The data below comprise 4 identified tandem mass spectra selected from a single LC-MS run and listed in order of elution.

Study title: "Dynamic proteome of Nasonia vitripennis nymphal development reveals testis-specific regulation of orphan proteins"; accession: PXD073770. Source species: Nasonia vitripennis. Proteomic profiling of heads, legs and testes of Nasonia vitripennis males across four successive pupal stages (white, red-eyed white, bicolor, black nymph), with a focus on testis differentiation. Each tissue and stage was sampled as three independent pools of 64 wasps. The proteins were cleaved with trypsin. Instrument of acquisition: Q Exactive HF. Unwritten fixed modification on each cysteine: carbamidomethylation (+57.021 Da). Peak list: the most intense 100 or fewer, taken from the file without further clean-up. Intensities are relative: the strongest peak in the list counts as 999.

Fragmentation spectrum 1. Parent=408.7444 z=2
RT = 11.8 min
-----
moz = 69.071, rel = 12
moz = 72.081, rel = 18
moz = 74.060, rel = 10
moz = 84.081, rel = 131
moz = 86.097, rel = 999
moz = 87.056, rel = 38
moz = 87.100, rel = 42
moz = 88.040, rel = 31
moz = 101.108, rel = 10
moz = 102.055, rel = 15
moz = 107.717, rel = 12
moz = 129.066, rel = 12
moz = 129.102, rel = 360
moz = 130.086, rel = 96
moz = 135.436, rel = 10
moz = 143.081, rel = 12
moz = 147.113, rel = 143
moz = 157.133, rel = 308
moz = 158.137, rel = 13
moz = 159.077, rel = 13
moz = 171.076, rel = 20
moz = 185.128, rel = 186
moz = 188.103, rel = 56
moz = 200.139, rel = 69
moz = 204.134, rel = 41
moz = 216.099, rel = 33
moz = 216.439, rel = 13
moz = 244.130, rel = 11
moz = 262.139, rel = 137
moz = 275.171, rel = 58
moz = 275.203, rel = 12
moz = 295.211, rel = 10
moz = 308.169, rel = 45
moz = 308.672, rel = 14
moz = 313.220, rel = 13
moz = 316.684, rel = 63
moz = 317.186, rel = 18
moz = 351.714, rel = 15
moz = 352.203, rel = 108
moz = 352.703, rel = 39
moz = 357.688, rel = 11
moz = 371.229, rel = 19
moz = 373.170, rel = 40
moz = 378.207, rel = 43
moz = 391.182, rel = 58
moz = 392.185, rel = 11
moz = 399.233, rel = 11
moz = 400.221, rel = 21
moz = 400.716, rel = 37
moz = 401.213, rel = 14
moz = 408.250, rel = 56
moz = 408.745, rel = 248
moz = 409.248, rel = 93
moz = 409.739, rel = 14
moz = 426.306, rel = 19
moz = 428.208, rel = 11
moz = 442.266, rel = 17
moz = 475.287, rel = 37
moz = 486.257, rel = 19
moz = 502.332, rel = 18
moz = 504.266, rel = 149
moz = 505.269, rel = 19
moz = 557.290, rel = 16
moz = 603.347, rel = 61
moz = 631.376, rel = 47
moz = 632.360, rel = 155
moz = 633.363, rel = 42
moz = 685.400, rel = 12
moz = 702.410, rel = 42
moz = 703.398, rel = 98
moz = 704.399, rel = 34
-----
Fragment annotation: y(1) +K 147.113, y(2) +D 262.139, y(3) +E 391.182, y(4) +L 504.266, y(5) +K 632.360, y(5)++ 316.684, y(6) +A 703.398, y(6)++ 352.203, b(2) +IA 185.128, b(3) +K 313.220, b(4) +L 426.306, y(1)-H2O 129.102, y(1)-NH3 130.086, y(2)-H2O 244.130, y(3)-H2O 373.170, y(4)-H2O 486.257, y(5)-NH3++ 308.169, b(3)-H2O 295.211, a(2) 157.133, precursor++ 408.745, internal AK 200.139, internal KLE 371.229, internal AKLE 442.266, immonium K-NH3 84.081, immonium L/I 86.097, immonium D 88.040, immonium K 101.108, immonium E 102.055, immonium L/I isotope 87.100, a(2) isotope 158.137, y(5)-NH3++ isotope 308.672, y(5)++ isotope 317.186, y(6)++ isotope 352.703, y(3) isotope 392.185, precursor++ isotope 409.248, y(4) isotope 505.269, y(5) isotope 633.363, y(6) isotope 704.399
Proposed sequence: IAKLEDK
Confidence: confident, 99%
Modified residues: none; Error: -1.2 ppm; Backbone bonds with an ion: 6 of 6; Order taken from the database: none

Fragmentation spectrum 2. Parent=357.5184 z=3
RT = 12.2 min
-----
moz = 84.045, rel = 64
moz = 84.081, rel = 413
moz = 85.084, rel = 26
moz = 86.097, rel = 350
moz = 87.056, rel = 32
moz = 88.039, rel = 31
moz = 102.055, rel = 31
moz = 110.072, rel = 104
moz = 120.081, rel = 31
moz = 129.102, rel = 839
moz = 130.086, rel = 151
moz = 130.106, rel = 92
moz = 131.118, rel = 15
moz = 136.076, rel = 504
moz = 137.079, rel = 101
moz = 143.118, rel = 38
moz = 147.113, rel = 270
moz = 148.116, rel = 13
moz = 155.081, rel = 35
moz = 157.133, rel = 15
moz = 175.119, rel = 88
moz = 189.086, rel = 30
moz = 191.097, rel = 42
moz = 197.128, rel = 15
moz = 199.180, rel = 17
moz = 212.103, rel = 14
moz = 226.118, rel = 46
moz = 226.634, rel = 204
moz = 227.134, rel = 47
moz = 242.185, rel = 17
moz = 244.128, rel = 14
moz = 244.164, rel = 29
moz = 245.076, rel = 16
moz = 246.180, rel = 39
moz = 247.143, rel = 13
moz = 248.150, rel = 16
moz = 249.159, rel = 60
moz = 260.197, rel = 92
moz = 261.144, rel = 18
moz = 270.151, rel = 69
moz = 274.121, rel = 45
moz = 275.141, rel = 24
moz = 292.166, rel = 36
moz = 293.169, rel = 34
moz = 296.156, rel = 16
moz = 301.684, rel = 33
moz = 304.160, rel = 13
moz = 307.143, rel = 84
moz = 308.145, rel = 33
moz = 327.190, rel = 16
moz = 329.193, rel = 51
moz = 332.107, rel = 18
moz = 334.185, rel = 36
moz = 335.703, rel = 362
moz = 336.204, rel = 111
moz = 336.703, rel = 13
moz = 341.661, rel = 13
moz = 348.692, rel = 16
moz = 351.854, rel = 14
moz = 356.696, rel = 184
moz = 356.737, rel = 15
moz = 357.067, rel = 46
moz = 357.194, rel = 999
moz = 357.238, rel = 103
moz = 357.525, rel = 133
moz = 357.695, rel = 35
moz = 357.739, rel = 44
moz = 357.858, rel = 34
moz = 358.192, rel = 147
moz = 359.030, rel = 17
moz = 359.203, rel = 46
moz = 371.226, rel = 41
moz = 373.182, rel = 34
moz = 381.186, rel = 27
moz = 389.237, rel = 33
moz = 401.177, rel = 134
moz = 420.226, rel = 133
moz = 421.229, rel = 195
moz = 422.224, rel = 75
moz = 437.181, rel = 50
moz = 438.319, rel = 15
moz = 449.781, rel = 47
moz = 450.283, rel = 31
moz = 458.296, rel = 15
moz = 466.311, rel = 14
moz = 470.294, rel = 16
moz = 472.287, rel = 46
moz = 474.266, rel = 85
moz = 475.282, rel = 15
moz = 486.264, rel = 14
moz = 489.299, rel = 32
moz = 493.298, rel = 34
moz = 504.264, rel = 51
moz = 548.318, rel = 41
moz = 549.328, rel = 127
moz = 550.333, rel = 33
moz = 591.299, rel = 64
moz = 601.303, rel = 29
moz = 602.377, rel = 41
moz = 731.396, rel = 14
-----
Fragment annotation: y(1) +K 147.113, y(2) +L 260.197, y(3) +E 389.237, y(4) +D 504.264, y(5) +S 591.299, y(5)++ 296.156, b(3) +HKD 381.186, b(3)++ 191.097, b(6)++ +VSD 341.661, y(1)-H2O 129.102, y(1)-NH3 130.086, y(2)-H2O 242.185, y(3)-H2O 371.226, y(4)-H2O 486.264, y(4)-NH3++ 244.128, b(2)-H2O 248.150, b(5)-H2O++ 275.141, internal SDE 332.107, immonium E-H2O 84.045, immonium K-NH3 84.081, immonium L/I 86.097, immonium D 88.039, immonium E 102.055, immonium H 110.072, immonium K-NH3 isotope 85.084, y(1)-H2O isotope 130.106, y(1) isotope 148.116
Proposed sequence: HKDVSDELK
Confidence: probable, 90%
Modified residues: none; Error: -6.5 ppm; Backbone bonds with an ion: 6 of 8; Order taken from the database: H1-D3

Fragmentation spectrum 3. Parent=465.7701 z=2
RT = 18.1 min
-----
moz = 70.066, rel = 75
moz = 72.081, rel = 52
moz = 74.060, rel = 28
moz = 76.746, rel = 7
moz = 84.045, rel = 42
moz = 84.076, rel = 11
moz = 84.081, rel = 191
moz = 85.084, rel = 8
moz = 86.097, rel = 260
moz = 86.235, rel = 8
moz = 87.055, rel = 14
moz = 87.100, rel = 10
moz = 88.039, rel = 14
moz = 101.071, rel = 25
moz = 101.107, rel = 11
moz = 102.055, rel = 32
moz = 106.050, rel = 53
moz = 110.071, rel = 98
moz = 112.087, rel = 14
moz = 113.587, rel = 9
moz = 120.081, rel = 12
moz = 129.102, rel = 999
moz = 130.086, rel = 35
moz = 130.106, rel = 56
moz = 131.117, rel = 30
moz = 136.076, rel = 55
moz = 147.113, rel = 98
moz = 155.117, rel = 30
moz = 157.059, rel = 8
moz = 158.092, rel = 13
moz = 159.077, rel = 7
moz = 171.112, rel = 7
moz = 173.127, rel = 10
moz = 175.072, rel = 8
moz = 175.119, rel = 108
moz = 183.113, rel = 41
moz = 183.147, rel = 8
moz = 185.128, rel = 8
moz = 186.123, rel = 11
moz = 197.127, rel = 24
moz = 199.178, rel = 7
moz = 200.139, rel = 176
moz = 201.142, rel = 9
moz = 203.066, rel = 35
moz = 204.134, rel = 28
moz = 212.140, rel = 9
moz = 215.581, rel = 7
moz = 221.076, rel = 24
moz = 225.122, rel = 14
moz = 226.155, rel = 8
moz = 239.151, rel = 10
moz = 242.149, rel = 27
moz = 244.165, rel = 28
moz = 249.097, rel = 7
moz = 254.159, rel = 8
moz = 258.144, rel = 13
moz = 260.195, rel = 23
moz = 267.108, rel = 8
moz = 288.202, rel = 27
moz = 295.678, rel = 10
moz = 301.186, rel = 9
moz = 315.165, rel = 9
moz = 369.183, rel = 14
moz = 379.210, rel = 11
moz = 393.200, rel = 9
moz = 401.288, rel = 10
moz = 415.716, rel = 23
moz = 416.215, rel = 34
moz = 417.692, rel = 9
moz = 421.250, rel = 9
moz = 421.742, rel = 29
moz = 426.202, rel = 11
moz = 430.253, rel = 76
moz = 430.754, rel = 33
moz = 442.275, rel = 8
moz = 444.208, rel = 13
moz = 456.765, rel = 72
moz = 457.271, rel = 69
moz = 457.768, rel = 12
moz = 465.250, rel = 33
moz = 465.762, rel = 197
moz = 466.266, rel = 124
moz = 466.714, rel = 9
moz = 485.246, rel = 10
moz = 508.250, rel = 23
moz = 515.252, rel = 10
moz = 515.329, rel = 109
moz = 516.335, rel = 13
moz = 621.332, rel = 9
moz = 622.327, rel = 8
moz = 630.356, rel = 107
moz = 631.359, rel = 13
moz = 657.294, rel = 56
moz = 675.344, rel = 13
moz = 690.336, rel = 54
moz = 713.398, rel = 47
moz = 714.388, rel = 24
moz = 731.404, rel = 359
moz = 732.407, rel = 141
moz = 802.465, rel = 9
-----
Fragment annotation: y(1) +R 175.119, y(2) +L 288.202, y(3) +L 401.288, y(4) +N 515.329, y(5) +D 630.356, y(6) +T 731.404, y(7)++ +K 430.253, b(2) +AK 200.139, b(3) +T 301.186, b(4) +D 416.215, y(1)-NH3 158.092, y(6)-H2O 713.398, y(7)-H2O++ 421.250, y(7)-NH3++ 421.742, b(2)-NH3 183.113, precursor-H2O++ 456.765, internal TDNL 444.208, immonium T 74.060, immonium K-NH3 84.081, immonium L/I 86.097, immonium N 87.055, immonium D 88.039, immonium K 101.107, immonium R-NH3 112.087, immonium K-NH3 isotope 85.084, immonium L/I isotope 87.100, b(2) isotope 201.142, y(7)++ isotope 430.754, precursor-H2O++ isotope 457.271, precursor-H2O++ 2nd isotope 457.768, y(4) isotope 516.335, y(5) isotope 631.359, y(6) isotope 732.407
Proposed sequence: AKTDNLLR
Confidence: confident, 99%
Modified residues: none; Error: -4.1 ppm; Backbone bonds with an ion: 7 of 7; Order taken from the database: none

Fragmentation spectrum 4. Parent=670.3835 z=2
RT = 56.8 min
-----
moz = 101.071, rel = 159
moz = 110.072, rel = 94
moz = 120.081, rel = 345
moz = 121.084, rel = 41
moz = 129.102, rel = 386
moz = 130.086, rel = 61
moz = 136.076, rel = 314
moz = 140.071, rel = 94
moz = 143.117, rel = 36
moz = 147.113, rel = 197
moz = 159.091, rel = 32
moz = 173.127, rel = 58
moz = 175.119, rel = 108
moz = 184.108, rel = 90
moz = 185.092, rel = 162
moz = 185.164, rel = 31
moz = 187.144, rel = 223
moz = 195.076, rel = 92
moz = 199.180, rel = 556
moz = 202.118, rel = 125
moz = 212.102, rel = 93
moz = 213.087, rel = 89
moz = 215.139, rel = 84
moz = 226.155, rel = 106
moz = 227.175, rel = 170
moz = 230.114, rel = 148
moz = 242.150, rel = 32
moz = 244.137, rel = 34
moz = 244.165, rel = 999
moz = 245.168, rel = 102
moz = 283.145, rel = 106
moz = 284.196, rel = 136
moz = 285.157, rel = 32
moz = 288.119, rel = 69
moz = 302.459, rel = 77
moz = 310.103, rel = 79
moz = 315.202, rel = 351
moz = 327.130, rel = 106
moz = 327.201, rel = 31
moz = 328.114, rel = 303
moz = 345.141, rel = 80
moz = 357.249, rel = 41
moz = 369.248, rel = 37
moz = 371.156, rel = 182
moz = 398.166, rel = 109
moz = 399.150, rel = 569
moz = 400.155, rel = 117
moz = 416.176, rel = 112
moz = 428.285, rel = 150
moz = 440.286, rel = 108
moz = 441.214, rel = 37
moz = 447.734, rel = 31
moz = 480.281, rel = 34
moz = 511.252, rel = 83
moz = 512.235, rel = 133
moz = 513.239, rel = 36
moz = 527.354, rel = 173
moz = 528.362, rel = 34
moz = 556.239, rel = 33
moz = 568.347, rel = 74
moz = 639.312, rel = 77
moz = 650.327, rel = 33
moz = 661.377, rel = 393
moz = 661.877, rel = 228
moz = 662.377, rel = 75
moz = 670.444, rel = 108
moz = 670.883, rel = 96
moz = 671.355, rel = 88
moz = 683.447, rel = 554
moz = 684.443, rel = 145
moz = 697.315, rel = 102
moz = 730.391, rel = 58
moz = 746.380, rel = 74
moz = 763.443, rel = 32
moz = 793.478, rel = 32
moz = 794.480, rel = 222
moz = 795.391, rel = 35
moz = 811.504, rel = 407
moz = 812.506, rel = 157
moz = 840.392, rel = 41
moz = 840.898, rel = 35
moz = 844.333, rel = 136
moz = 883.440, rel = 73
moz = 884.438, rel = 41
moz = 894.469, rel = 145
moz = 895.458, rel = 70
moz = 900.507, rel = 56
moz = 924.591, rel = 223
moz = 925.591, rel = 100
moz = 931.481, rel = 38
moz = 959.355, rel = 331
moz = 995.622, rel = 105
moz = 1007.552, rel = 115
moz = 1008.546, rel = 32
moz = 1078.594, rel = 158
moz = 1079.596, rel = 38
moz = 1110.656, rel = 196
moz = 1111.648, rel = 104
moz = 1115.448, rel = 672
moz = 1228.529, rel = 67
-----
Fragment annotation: y(1) +K 147.113, y(2) +P 244.165, y(3) +A 315.202, y(4) +L 428.285, y(5) +V 527.354, y(7) +GV 683.447, y(8) +Q 811.504, y(9) +L 924.591, y(10) +A 995.622, y(11) +D 1110.656, b(2) +QT 230.114, b(3) +D 345.141, b(4) +A 416.176, y(1)-H2O 129.102, y(1)-NH3 130.086, y(2)-H2O 226.155, y(8)-NH3 794.480, b(2)-H2O 212.102, b(2)-NH3 213.087, b(3)-H2O 327.130, b(3)-NH3 328.114, b(4)-H2O 398.166, b(4)-NH3 399.150, b(5)-H2O 511.252, b(5)-NH3 512.235, b(6)-H2O 639.312, b(7)-NH3 697.315, b(8)-H2O 795.391, b(9)-H2O 894.469, b(9)-NH3 895.458, b(10)-H2O 1007.552, b(11)-H2O 1078.594, a(1) 101.071, a(2) 202.118, precursor-H2O++ 661.377, internal LQ 242.150, internal QGV 285.157, internal TDA 288.119, internal GVVL 369.248, y(2) isotope 245.168, b(4)-NH3 isotope 400.155, b(5)-NH3 isotope 513.239, y(5) isotope 528.362, precursor-H2O++ isotope 661.877, precursor-H2O++ 2nd isotope 662.377, y(8) isotope 812.506, y(9) isotope 925.591, b(11)-H2O isotope 1079.596
Proposed sequence: QTDALQGVVLAPK
Confidence: confident, 99%
Modified residues: none; Error: +1.3 ppm; Backbone bonds with an ion: 10 of 12; Species: Nasonia vitripennis; Order taken from the database: Q1-T2, G7-V8
Another precursor seems to contribute: LLGVDCQDMYK, charge 2, m/z 671.31; its peaks: b(2) 227.175, b(3) 284.196, y(3) 441.214, y(6) 844.333, y(7) 959.355, y(9) 1115.448, y(10) 1228.529